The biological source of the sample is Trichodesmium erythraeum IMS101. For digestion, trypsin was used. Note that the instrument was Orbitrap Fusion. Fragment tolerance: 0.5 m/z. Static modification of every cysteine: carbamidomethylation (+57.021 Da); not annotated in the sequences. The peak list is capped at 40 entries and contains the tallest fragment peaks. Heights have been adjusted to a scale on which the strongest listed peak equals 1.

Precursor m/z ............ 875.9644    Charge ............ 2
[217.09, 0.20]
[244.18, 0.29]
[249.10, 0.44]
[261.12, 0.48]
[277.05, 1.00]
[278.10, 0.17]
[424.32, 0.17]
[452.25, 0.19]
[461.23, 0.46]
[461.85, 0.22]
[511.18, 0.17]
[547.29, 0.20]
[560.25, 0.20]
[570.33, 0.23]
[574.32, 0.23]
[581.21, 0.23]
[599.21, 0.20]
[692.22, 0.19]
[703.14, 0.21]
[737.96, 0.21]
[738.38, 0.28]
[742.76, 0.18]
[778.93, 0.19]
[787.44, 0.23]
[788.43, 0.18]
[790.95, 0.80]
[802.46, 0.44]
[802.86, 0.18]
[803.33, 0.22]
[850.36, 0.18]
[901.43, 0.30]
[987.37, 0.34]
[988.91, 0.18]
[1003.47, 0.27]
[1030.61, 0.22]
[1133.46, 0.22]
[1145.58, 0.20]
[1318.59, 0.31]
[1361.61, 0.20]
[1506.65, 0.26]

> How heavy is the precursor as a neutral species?
Mass (neutral) 1749.914 Da, computed as (m/z − 1.00728) × 2.

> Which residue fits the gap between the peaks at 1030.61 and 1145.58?
Observed 114.97, residue mass 115.03, matched to aspartate (D).

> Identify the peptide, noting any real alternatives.
FELSEDKNLTISLNK (prob. 0.99)

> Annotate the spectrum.
261.12 y2
461.23 y4
574.32 y5
788.43 y7
452.25 y8^2
1030.61 y9
1145.58 y10
1361.61 y12
738.38 y13^2
802.46 y14^2
277.05 b2
244.18 y2-NH3
703.14 b6-H2O
249.10 a2

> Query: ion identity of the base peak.
m/z 277.05 = b2; the first 2 residues (FE), charge 1+.

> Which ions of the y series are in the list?
y2, y4, y5, y7, y8, y9, y10, y12, y13 and y14.